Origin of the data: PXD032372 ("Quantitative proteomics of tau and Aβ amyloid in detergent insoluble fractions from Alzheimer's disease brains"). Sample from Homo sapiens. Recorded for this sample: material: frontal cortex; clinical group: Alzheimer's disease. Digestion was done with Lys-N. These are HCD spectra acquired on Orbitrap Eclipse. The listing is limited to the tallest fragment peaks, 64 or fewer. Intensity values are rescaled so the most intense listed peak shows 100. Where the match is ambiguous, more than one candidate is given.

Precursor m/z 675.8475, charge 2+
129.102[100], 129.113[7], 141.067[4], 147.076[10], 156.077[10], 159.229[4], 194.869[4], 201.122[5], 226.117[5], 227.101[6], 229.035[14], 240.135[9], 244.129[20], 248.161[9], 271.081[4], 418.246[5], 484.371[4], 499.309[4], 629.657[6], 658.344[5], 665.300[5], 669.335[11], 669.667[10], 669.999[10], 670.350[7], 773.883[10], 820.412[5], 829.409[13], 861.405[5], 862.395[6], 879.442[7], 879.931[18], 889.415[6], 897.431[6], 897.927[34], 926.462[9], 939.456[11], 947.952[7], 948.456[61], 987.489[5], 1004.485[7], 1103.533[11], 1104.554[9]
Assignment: KAFAAQEDLEKT
Match confidence: fairly high, 90%
Alternative assignments: none
Elemental formula: C59H95N15O21; Precursor mass error: -1.7 ppm; Bonds covered: 4 of 11; Protein: Radixin (RDX, P35241)
Explained peaks: 248.161 is y2 | 1004.485 is y9 | 418.246 is b4 | 861.405 is b8 | 1103.533 is b10